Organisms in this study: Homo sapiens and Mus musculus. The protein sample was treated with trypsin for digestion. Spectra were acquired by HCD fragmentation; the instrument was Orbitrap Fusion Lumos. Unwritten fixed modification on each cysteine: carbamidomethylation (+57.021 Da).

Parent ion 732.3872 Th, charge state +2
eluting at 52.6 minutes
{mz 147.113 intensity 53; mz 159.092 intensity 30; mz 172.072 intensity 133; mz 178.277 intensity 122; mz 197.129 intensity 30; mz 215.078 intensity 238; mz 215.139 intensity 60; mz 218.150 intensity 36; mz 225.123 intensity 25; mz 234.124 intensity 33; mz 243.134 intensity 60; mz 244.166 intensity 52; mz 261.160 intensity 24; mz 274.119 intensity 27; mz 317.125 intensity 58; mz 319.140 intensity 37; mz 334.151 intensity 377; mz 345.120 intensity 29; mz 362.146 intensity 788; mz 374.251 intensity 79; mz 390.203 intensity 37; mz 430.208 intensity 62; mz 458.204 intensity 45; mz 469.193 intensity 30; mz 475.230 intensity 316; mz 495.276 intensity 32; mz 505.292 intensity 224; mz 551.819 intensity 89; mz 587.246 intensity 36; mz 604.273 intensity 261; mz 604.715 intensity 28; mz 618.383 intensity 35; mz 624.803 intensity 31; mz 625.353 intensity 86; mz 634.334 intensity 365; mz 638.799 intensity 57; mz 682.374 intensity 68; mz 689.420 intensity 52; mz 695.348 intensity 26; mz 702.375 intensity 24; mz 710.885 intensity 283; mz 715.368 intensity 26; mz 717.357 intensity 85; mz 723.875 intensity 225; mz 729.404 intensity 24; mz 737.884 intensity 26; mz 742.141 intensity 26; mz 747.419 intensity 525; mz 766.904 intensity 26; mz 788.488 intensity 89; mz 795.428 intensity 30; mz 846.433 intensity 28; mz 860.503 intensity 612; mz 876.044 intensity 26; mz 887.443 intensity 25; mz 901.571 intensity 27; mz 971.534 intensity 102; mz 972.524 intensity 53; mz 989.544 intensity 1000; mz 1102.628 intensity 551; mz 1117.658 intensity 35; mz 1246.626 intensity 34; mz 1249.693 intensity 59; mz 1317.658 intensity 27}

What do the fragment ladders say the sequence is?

Neutral precursor mass: 1462.760 Da, from m/z 732.3872 at charge 2+.

Take water plus a proton (19.018) as the start and read the y series from the C-terminus:
y1 147.113: +128.095 = K
y2 218.150: +71.037 = A
y3 374.251: +156.101 = R
y4 505.292: +131.041 = M
y5 634.334: +129.042 = E
y6 747.419: +113.085 = L/I
y7 860.503: +113.084 = L/I
y8 989.544: +129.041 = E
y9 1102.628: +113.084 = L/I
y10 1249.693: +147.065 = F
Remainder from the last y ion to MH+: 214.07 = an unread stretch

b series | from N-terminus | start H+ (1.007):
b(n) 215.078: +214.071 = an unread stretch
b(n) 362.146: +147.068 = F
b(n) 475.230: +113.084 = L/I
b(n) 604.273: +129.043 = E
b(n) 717.357: +113.084 = L/I
b(n) 1246.626: +529.269 = an unread stretch
b(n) 1317.658: +71.032 = A
The whole peptide (MH+ - H2O) lies 128.10 above the last b ion, matching K

The steps fix {214.071}FLELLEMRAK, where a mass stands for residues that they leave open. I and L are not distinguished.

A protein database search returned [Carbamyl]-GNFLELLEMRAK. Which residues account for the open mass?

214.071 = [Carbamyl]-GN (calculated 214.070)
Peptide mass: 1462.760 Da (calculated).

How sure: high, 85%
Peak identities: y1 147.113, b2 215.078, internal LE-28 215.139, y2 218.150, internal LE-18 225.123, internal LE 243.134, internal FL 261.160, a3 334.151, b3-17 345.120, b3 362.146, y3 374.251, internal FLE 390.203, b4-17 458.204, b4 475.230, y8^2 495.276, y4 505.292, y9^2 551.819, b5-17 587.246, b5 604.273, y10^2 625.353, y5 634.334, y11^2 682.374, b6 717.357, precursor-17^2 723.875, y6-18 729.404, y6 747.419, y7 860.503, y8-18 971.534, y8-17 972.524, y8 989.544, y9 1102.628, b10 1246.626, y10 1249.693, b11 1317.658